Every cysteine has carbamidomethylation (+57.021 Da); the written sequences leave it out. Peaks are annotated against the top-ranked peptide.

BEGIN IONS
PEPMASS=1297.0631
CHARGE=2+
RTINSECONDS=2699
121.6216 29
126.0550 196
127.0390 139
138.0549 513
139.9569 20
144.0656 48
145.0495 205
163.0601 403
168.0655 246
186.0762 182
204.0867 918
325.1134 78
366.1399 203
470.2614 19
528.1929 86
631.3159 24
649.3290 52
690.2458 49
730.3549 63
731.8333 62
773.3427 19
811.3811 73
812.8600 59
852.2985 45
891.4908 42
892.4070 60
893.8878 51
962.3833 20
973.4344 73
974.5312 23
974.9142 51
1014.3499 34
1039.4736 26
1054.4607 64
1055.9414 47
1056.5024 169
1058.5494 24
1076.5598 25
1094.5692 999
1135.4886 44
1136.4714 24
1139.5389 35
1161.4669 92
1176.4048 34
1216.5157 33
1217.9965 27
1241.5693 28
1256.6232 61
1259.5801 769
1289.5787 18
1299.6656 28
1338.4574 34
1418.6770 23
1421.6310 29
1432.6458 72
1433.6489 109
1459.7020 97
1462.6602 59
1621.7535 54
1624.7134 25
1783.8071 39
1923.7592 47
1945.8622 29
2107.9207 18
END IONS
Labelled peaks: 631.32 -> y6, 1432.65 -> y14, 773.34 -> b7, 1161.47 -> b11, 1433.65 -> y14 iso1
Putative IDs: {"LRSDADDSDADPQPGYGSDSSGPQR": "60%"}

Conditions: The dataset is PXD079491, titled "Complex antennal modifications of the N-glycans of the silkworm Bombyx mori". The sample was obtained from Bombyx mori. Recorded for this sample: extract: HILIC glycopeptide enrichment, trypsin in-solution digest. Peptides were generated by digestion with trypsin. Which instrument and fragmentation? Q Exactive HF and HCD.